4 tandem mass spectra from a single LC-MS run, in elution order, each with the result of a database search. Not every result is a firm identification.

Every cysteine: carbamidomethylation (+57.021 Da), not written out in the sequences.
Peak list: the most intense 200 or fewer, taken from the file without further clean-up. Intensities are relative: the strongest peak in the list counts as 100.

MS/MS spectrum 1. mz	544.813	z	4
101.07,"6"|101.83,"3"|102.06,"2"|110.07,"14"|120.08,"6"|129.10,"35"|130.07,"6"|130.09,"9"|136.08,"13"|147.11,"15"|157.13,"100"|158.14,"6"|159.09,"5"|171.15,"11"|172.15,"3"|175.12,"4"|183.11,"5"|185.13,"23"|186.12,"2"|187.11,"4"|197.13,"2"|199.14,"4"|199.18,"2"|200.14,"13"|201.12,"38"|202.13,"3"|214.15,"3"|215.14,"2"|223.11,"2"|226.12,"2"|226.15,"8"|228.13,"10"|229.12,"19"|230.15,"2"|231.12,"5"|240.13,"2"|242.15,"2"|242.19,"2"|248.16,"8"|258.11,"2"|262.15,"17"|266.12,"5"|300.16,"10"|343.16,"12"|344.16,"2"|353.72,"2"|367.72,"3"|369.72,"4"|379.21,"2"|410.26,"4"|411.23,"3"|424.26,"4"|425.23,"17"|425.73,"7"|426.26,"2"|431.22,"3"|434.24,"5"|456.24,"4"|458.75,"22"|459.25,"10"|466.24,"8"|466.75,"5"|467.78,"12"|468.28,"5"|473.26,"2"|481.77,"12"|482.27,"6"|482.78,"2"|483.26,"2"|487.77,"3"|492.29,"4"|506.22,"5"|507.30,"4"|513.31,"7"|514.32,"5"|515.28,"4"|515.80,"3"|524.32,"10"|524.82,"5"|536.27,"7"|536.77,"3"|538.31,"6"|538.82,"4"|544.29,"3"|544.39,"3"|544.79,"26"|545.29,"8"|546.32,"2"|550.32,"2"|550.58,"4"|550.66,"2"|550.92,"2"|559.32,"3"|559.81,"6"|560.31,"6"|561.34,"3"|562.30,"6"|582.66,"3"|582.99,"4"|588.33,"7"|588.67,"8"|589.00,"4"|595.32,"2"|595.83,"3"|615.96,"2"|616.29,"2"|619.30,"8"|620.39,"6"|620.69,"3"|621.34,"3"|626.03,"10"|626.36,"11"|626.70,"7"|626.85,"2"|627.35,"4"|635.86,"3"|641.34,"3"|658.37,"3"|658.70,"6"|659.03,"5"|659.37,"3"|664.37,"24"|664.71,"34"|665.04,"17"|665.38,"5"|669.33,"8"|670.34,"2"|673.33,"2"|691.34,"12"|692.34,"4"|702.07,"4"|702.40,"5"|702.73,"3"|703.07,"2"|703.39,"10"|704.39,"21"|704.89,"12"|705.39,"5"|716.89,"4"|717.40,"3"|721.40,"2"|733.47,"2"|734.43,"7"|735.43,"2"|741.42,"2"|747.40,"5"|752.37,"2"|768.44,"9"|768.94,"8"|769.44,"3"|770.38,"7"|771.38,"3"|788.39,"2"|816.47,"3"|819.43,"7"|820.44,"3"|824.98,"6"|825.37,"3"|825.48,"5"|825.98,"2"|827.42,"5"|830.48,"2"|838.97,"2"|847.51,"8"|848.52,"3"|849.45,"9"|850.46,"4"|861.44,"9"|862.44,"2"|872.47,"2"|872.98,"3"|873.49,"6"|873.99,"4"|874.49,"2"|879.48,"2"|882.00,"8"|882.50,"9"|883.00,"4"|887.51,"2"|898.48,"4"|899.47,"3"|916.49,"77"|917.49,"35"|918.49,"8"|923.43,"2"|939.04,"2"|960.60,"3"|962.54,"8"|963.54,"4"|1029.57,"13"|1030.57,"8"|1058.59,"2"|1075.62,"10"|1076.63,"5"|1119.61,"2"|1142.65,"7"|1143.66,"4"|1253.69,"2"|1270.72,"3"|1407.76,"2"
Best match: ALDLNLKHQILPKEQWTK at M+1 (99%)
Bonds covered: 17 of 17
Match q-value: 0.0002
Measured neutral mass: 2175.223 Da (M+1 peak)
Fragment matches: 147.11 = y_1 | 248.16 = y_2 | 434.24 = y_3 | 562.30 = y_4 | 691.34 = y_5 | 819.43 = y_6 | 916.49 = y_7 | 458.75 = y_7 2+ | 1029.57 = y_8 | 1142.65 = y_9 | 1270.72 = y_10 | 635.86 = y_10 2+ | 1407.76 = y_11 | 704.39 = y_11 2+ | 768.44 = y_12 2+ | 824.98 = y_13 2+ | 550.32 = y_13 3+ | 882.00 = y_14 2+ | 588.33 = y_14 3+ | 626.03 = y_15 3+ | 664.37 = y_16 3+ | 702.07 = y_17 3+ | 185.13 = b_2 | 300.16 = b_3 | 129.10 = y_1-H2O | 130.09 = y_1-NH3 | 230.15 = y_2-H2O | 544.29 = y_4-H2O | 673.33 = y_5-H2O | 898.48 = y_7-H2O | 1253.69 = y_10-NH3 | 626.85 = y_10-H2O 2+ | 627.35 = y_10-NH3 2+ | 816.47 = y_13-NH3 2+ | 873.49 = y_14-NH3 2+ | 887.51 = b_8-H2O | 157.13 = a_2 | 200.14 = int LN-CO | 201.12 = int LD-CO | 214.15 = int QI-CO | 226.15 = int PK | 228.13 = int LN | 229.12 = int LD | 242.15 = int QI | 242.19 = int LK | 258.11 = int EQ | 266.12 = int HQ | 343.16 = int DLN | 379.21 = int HQI | 456.24 = int LDLN | 468.28 = int LPKE | 483.26 = int PKEQ | 492.29 = int HQIL | 507.30 = int LKHQ | 669.33 = int PKEQW | 770.38 = int PKEQWT | 101.07 = imm(Q) | 102.06 = imm(E) | 110.07 = imm(H) | 159.09 = imm(W) | 158.14 = a_2 iso1 | 202.13 = int LD-CO iso1 | 344.16 = int DLN iso1 | 459.25 = y_7 2+ iso1 | 545.29 = y_4-H2O iso1 | 550.66 = y_13 3+ iso1 | 588.67 = y_14 3+ iso1 | 589.00 = y_14 3+ iso2 | 626.36 = y_15 3+ iso1 | 626.70 = y_15 3+ iso2 | 664.71 = y_16 3+ iso1 | 665.04 = y_16 3+ iso2 | 665.38 = y_16 3+ iso3 | 670.34 = int PKEQW iso1 | 692.34 = y_5 iso1 | 702.40 = y_17 3+ iso1 | 702.73 = y_17 3+ iso2 | 703.07 = y_17 3+ iso3 | 704.89 = y_11 2+ iso1 | 705.39 = y_11 2+ iso2 | 768.94 = y_12 2+ iso1 | 769.44 = y_12 2+ iso2 | 771.38 = int PKEQWT iso1 | 820.44 = y_6 iso1 | 825.48 = y_13 2+ iso1 | 825.98 = y_13 2+ iso2 | 873.99 = y_14-NH3 2+ iso1 | 874.49 = y_14-NH3 2+ iso2 | 882.50 = y_14 2+ iso1 | 883.00 = y_14 2+ iso2 | 917.49 = y_7 iso1 | 918.49 = y_7 iso2 | 1030.57 = y_8 iso1 | 1143.66 = y_9 iso1

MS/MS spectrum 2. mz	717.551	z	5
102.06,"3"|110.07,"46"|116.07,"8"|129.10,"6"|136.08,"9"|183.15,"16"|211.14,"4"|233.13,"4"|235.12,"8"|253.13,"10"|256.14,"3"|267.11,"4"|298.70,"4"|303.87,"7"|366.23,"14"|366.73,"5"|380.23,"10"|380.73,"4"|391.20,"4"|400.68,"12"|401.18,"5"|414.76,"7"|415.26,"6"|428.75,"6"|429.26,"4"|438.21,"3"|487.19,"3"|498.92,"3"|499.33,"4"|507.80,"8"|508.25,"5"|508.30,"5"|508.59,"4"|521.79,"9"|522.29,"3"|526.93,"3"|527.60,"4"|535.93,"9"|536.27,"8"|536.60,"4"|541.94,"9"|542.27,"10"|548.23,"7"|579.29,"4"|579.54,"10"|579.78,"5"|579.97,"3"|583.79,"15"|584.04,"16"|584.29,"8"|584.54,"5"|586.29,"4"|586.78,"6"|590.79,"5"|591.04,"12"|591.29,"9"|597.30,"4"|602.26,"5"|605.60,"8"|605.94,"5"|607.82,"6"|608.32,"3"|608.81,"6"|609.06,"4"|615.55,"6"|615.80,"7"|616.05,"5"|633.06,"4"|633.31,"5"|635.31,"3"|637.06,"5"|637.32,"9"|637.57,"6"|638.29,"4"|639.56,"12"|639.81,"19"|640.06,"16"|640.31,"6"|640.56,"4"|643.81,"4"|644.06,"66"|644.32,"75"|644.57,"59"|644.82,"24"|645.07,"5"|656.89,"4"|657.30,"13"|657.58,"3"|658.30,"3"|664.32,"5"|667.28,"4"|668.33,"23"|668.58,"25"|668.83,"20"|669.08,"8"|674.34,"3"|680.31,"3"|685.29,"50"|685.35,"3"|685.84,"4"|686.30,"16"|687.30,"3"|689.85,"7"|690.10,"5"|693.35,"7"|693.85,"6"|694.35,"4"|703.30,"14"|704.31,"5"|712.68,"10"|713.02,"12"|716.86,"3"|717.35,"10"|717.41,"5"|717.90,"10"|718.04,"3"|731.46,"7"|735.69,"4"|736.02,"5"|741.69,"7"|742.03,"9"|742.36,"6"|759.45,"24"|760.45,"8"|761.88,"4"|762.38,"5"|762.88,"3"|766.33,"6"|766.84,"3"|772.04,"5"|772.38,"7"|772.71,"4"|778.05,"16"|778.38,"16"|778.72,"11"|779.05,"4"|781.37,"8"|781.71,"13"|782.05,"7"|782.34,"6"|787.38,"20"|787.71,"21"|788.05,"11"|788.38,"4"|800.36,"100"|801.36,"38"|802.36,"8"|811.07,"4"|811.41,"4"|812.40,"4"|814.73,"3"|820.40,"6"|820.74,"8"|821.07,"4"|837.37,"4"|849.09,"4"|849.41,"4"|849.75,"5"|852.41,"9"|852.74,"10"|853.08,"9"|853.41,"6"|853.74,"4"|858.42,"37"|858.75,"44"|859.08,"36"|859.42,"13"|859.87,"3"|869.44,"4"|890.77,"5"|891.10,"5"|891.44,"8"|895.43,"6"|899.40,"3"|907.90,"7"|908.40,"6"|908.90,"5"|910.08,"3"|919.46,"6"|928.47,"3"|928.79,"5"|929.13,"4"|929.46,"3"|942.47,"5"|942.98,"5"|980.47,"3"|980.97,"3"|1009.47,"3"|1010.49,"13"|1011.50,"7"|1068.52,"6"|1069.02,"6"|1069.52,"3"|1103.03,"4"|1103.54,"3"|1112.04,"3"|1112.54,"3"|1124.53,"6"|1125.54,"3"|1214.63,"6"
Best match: IRTKPYPWGDGNHTLFHN(deam)SHVNPLPTGYEHP at M+1 (65%) or IRTKPYPWGDGN(deam)HTLFHNSHVNPLPTGYEHP at M+1 (15%)
Measured neutral mass: 3582.719 Da (M+1 peak)
Fragment matches (top candidate): 116.07 = y_1 | 253.13 = y_2 | 602.26 = y_5 | 703.30 = y_6 | 800.36 = y_7 | 400.68 = y_7 2+ | 1010.49 = y_9 | 1124.53 = y_10 | 980.47 = y_17 2+ | 499.33 = b_4 | 298.70 = b_5 2+ | 759.45 = b_6 | 380.23 = b_6 2+ | 428.75 = b_7 2+ | 521.79 = b_8 2+ | 1214.63 = b_10 | 607.82 = b_10 2+ | 693.35 = b_12 2+ | 761.88 = b_13 2+ | 508.25 = b_13 3+ | 541.94 = b_14 3+ | 674.34 = b_17 3+ | 1068.52 = b_18 2+ | 712.68 = b_18 3+ | 1112.04 = b_19 2+ | 741.69 = b_19 3+ | 787.38 = b_20 3+ | 820.40 = b_21 3+ | 858.42 = b_22 3+ | 890.77 = b_23 3+ | 928.47 = b_24 3+ | 235.12 = y_2-H2O | 685.29 = y_6-H2O | 782.34 = y_7-H2O | 895.43 = y_8-H2O | 1103.03 = b_19-H2O 2+ | 731.46 = a_6 | 717.35 = p 5+ | 183.15 = int PL-CO | 211.14 = int PL | 267.11 = int EH | 438.21 = int SHVN | 487.19 = int FHN(deam)S | 548.23 = int PTGYE | 102.06 = imm(E) | 110.07 = imm(H) | 136.08 = imm(Y) | 380.73 = b_6 2+ iso1 | 401.18 = y_7 2+ iso1 | 429.26 = b_7 2+ iso1 | 508.59 = b_13 3+ iso1 | 522.29 = b_8 2+ iso1 | 542.27 = b_14 3+ iso1 | 608.32 = b_10 2+ iso1 | 686.30 = y_6-H2O iso1 | 687.30 = y_6-H2O iso2 | 693.85 = b_12 2+ iso1 | 694.35 = b_12 2+ iso2 | 704.31 = y_6 iso1 | 713.02 = b_18 3+ iso1 | 742.03 = b_19 3+ iso1 | 742.36 = b_19 3+ iso2 | 760.45 = b_6 iso1 | 762.38 = b_13 2+ iso1 | 762.88 = b_13 2+ iso2 | 787.71 = b_20 3+ iso1 | 788.05 = b_20 3+ iso2 | 788.38 = b_20 3+ iso3 | 801.36 = y_7 iso1 | 802.36 = y_7 iso2 | 820.74 = b_21 3+ iso1 | 821.07 = b_21 3+ iso2 | 858.75 = b_22 3+ iso1 | 859.08 = b_22 3+ iso2 | 859.42 = b_22 3+ iso3 | 891.10 = b_23 3+ iso1 | 891.44 = b_23 3+ iso2 | 980.97 = y_17 2+ iso1 | 1011.50 = y_9 iso1 | 1069.02 = b_18 2+ iso1 | 1069.52 = b_18 2+ iso2 | 1103.54 = b_19-H2O 2+ iso1 | 1112.54 = b_19 2+ iso1 | 1125.54 = y_10 iso1

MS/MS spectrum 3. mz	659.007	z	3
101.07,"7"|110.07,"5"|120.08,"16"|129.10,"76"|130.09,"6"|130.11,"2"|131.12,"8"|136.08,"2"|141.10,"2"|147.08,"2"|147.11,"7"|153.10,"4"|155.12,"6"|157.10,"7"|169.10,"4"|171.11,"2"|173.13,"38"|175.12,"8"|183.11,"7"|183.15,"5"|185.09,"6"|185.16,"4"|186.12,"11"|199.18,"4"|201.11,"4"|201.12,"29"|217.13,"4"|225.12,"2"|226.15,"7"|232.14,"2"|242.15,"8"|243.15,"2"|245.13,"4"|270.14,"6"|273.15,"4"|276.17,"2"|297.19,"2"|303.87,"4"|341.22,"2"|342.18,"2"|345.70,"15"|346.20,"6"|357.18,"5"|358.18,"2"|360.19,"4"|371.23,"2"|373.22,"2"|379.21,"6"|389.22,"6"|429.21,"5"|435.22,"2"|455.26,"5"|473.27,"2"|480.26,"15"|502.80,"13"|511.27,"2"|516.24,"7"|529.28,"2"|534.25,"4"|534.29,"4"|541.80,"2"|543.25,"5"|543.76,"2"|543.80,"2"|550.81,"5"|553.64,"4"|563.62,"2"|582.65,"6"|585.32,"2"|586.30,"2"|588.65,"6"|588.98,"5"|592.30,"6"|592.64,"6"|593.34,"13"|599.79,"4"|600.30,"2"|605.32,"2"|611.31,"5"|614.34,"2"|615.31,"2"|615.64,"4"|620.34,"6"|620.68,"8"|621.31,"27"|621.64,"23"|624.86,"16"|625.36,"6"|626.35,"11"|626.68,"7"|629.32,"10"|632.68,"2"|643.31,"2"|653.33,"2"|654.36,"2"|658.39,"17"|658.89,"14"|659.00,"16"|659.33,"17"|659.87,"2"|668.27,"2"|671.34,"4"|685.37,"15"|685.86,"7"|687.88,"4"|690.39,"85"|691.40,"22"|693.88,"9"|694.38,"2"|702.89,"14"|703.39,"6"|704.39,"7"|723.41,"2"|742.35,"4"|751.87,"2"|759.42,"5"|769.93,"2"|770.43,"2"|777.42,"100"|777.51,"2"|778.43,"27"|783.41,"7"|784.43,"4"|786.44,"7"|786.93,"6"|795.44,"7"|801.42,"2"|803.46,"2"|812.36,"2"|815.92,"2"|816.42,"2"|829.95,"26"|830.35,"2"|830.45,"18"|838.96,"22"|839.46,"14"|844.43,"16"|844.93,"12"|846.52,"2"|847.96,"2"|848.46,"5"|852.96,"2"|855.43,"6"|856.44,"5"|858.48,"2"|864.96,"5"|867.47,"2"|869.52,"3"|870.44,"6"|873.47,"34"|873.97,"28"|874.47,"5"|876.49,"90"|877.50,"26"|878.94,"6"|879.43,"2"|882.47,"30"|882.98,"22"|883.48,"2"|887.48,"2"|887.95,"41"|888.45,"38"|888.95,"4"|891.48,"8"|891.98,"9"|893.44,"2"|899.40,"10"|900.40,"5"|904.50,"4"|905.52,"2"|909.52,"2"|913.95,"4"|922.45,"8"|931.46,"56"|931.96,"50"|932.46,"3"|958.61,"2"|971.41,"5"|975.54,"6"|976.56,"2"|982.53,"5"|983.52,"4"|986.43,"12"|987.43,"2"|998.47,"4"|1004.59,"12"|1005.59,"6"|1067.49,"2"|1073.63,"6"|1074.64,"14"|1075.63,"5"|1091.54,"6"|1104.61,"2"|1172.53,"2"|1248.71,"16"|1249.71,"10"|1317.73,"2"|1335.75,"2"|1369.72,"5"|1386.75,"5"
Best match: ISSGKSS(ph)PFKVSPLTFGR (65%) or ISSGKS(ph)SPFKVSPLTFGR (30%)
The peaks do not settle the modification site.
Measured neutral mass: 1973.999 Da
Fragment matches (top candidate): 175.12 = y_1 | 232.14 = y_2 | 379.21 = y_3 | 480.26 = y_4 | 593.34 = y_5 | 690.39 = y_6 | 345.70 = y_6 2+ | 777.42 = y_7 | 389.22 = y_7 2+ | 876.49 = y_8 | 1004.59 = y_9 | 502.80 = y_9 2+ | 1248.71 = y_11 | 624.86 = y_11 2+ | 751.87 = y_13 2+ | 815.92 = y_14 2+ | 844.43 = y_15 2+ | 887.95 = y_16 2+ | 592.30 = y_16 3+ | 931.46 = y_17 2+ | 621.31 = y_17 3+ | 201.12 = b_2 | 473.27 = b_5 | 971.41 = b_9 | 599.79 = b_11 2+ | 643.31 = b_12 2+ | 759.42 = y_7-H2O | 858.48 = y_8-H2O | 1317.73 = y_12-H3PO4 | 702.89 = y_13-H3PO4 2+ | 795.44 = y_15-H3PO4 2+ | 838.96 = y_16-H3PO4 2+ | 878.94 = y_16-H2O 2+ | 882.47 = y_17-H3PO4 2+ | 922.45 = y_17-H2O 2+ | 183.11 = b_2-H2O | 270.14 = b_3-H2O | 455.26 = b_5-H2O | 629.32 = b_7-H3PO4 | 550.81 = b_11-H3PO4 2+ | 173.13 = a_2 | 626.35 = p-H3PO4 3+ | 653.33 = p-NH3 3+ | 659.00 = p 3+ | 157.10 = int SP-CO | 185.09 = int SP | 186.12 = int GK | 217.13 = int PF-CO | 245.13 = int PF | 273.15 = int SGK | 276.17 = int FK | 360.19 = int SSGK | 373.22 = int PFK | 120.08 = imm(F) | 346.20 = y_6 2+ iso1 | 592.64 = y_16 3+ iso1 | 600.30 = b_11 2+ iso1 | 621.64 = y_17 3+ iso1 | 625.36 = y_11 2+ iso1 | 626.68 = p-H3PO4 3+ iso1 | 659.33 = p 3+ iso1 | 691.40 = y_6 iso1 | 703.39 = y_13-H3PO4 2+ iso1 | 778.43 = y_7 iso1 | 816.42 = y_14 2+ iso1 | 839.46 = y_16-H3PO4 2+ iso1 | 844.93 = y_15 2+ iso1 | 877.50 = y_8 iso1 | 879.43 = y_16-H2O 2+ iso1 | 882.98 = y_17-H3PO4 2+ iso1 | 883.48 = y_17-H3PO4 2+ iso2 | 888.45 = y_16 2+ iso1 | 888.95 = y_16 2+ iso2 | 931.96 = y_17 2+ iso1 | 932.46 = y_17 2+ iso2 | 1005.59 = y_9 iso1 | 1249.71 = y_11 iso1

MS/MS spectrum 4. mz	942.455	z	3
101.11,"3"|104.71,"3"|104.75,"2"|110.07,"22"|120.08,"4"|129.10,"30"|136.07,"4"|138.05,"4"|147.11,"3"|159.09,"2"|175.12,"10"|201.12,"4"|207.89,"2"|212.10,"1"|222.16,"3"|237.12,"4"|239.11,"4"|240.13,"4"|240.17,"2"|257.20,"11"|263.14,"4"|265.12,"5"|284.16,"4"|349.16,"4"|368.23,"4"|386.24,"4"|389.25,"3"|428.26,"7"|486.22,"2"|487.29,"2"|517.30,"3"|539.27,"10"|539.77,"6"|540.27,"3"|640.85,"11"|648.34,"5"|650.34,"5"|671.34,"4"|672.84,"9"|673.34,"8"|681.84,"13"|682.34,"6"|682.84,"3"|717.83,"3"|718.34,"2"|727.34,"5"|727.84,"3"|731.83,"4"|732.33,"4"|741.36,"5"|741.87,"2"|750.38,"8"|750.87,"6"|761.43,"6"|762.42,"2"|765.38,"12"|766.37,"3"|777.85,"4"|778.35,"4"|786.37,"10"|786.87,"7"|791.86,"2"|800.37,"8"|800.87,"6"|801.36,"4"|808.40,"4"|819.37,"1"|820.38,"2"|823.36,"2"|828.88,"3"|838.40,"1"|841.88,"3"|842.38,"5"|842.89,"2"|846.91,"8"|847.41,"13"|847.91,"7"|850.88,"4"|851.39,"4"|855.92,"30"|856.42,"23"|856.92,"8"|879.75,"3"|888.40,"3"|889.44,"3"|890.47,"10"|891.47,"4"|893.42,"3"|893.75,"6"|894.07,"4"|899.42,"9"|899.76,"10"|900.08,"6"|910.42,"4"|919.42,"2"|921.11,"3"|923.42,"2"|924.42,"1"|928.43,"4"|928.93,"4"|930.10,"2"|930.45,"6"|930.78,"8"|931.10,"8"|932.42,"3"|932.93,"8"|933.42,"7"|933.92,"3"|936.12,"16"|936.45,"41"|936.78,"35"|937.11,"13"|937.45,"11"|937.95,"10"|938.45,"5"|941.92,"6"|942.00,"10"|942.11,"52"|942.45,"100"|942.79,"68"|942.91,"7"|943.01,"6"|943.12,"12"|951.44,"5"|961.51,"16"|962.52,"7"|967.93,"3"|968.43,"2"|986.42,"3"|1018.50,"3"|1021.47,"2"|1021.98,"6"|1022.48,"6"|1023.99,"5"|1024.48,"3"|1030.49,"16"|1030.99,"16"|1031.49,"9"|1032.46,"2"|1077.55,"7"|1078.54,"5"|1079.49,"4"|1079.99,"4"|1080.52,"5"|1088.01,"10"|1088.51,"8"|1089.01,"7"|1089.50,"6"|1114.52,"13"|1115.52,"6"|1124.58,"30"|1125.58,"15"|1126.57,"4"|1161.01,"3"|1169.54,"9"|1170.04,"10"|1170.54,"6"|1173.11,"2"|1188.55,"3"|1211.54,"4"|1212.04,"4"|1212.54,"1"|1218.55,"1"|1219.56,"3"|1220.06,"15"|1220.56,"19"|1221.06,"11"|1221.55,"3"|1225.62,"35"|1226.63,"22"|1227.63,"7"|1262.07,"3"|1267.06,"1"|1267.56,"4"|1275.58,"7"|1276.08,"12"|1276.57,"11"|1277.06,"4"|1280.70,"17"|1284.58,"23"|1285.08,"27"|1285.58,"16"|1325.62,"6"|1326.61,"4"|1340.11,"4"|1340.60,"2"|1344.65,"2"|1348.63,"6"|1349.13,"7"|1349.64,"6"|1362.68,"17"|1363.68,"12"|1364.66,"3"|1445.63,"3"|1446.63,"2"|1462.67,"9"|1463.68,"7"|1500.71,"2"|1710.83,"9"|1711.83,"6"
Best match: KKETYDWYPNHHTYAELMQTLR at M+1 (99%)
Bonds covered: 18 of 21
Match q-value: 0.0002
Measured neutral mass: 2824.343 Da (M+1 peak)
Fragment matches: 175.12 = y_1 | 389.25 = y_3 | 517.30 = y_4 | 648.34 = y_5 | 761.43 = y_6 | 890.47 = y_7 | 961.51 = y_8 | 1124.58 = y_9 | 1225.62 = y_10 | 1362.68 = y_11 | 681.84 = y_11 2+ | 750.38 = y_12 2+ | 1710.83 = y_14 | 855.92 = y_14 2+ | 1030.49 = y_16 2+ | 1088.01 = y_17 2+ | 1169.54 = y_18 2+ | 1220.06 = y_19 2+ | 1284.58 = y_20 2+ | 1348.63 = y_21 2+ | 899.42 = y_21 3+ | 257.20 = b_2 | 129.10 = b_2 2+ | 386.24 = b_3 | 487.29 = b_4 | 650.34 = b_5 | 765.38 = b_6 | 1114.52 = b_8 | 1325.62 = b_10 | 1462.67 = b_11 | 731.83 = b_11 2+ | 800.37 = b_12 2+ | 850.88 = b_13 2+ | 932.42 = b_14 2+ | 1032.46 = b_16 2+ | 1218.55 = b_19 2+ | 672.84 = y_11-H2O 2+ | 741.36 = y_12-H2O 2+ | 846.91 = y_14-H2O 2+ | 847.41 = y_14-NH3 2+ | 1021.47 = y_16-H2O 2+ | 1021.98 = y_16-NH3 2+ | 1079.49 = y_17-NH3 2+ | 1161.01 = y_18-NH3 2+ | 1211.54 = y_19-NH3 2+ | 1275.58 = y_20-H2O 2+ | 1340.11 = y_21-NH3 2+ | 240.17 = b_2-NH3 | 368.23 = b_3-H2O | 1445.63 = b_11-NH3 | 791.86 = b_12-NH3 2+ | 842.38 = b_13-NH3 2+ | 923.42 = b_14-H2O 2+ | 101.11 = a_1 | 936.12 = p-H2O 3+ | 936.45 = p-NH3 3+ | 212.10 = int PN | 237.12 = int TY-CO | 239.11 = int HT | 265.12 = int TY | 349.16 = int PNH | 486.22 = int PNHH | 110.07 = imm(H) | 136.07 = imm(Y) | 159.09 = imm(W) | 673.34 = y_11-H2O 2+ iso1 | 682.34 = y_11 2+ iso1 | 682.84 = y_11 2+ iso2 | 732.33 = b_11 2+ iso1 | 741.87 = y_12-H2O 2+ iso1 | 750.87 = y_12 2+ iso1 | 800.87 = b_12 2+ iso1 | 842.89 = b_13-NH3 2+ iso1 | 847.91 = y_14-NH3 2+ iso1 | 851.39 = b_13 2+ iso1 | 856.42 = y_14 2+ iso1 | 856.92 = y_14 2+ iso2 | 891.47 = y_7 iso1 | 899.76 = y_21 3+ iso1 | 932.93 = b_14 2+ iso1 | 933.42 = b_14 2+ iso2 | 933.92 = b_14 2+ iso3 | 936.78 = p-NH3 3+ iso1 | 937.11 = p-NH3 3+ iso2 | 937.45 = p-NH3 3+ iso3 | 962.52 = y_8 iso1 | 1022.48 = y_16-NH3 2+ iso1 | 1030.99 = y_16 2+ iso1 | 1031.49 = y_16 2+ iso2 | 1079.99 = y_17-NH3 2+ iso1 | 1088.51 = y_17 2+ iso1 | 1089.01 = y_17 2+ iso2 | 1089.50 = y_17 2+ iso3 | 1115.52 = b_8 iso1 | 1125.58 = y_9 iso1 | 1170.04 = y_18 2+ iso1 | 1170.54 = y_18 2+ iso2 | 1212.04 = y_19-NH3 2+ iso1 | 1212.54 = y_19-NH3 2+ iso2 | 1220.56 = y_19 2+ iso1 | 1221.06 = y_19 2+ iso2 | 1226.63 = y_10 iso1 | 1227.63 = y_10 iso2 | 1276.08 = y_20-H2O 2+ iso1 | 1276.57 = y_20-H2O 2+ iso2 | 1285.08 = y_20 2+ iso1 | 1285.58 = y_20 2+ iso2 | 1340.60 = y_21-NH3 2+ iso1 | 1349.13 = y_21 2+ iso1 | 1349.64 = y_21 2+ iso2 | 1363.68 = y_11 iso1 | 1446.63 = b_11-NH3 iso1 | 1463.68 = b_11 iso1 | 1711.83 = y_14 iso1

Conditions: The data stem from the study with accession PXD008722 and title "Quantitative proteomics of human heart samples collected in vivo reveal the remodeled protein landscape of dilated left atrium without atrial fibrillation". The sample was sourced from Homo sapiens. Sample details: material: right atrium biopsy; clinical group: mitral valve regurgitation; fraction: 5. The proteins underwent trypsin digestion. These are HCD spectra acquired on Q Exactive.